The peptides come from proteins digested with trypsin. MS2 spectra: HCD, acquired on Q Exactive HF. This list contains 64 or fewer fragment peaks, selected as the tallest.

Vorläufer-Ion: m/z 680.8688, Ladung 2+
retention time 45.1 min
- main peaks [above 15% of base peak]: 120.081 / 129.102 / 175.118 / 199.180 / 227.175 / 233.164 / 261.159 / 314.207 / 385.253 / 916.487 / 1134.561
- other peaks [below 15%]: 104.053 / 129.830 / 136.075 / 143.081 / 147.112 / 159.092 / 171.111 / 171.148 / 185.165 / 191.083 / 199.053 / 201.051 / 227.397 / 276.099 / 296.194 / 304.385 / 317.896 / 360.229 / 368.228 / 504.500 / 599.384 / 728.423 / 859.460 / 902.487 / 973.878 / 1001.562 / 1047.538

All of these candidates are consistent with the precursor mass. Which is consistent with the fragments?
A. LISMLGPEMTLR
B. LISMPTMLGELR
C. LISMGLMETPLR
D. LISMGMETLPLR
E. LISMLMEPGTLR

D = LISMGMETLPLR.

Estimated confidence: 0.99
Interpreted peaks:
mz,ion
175.118,y1
385.253,y3
599.384,y5
728.423,y6
859.460,y7
916.487,y8
1047.538,y9
1134.561,y10
227.175,b2
314.207,b3
368.228,y3-NH3
296.194,b3-H2O
199.180,a2
276.099,internal SMG
104.053,imm(M)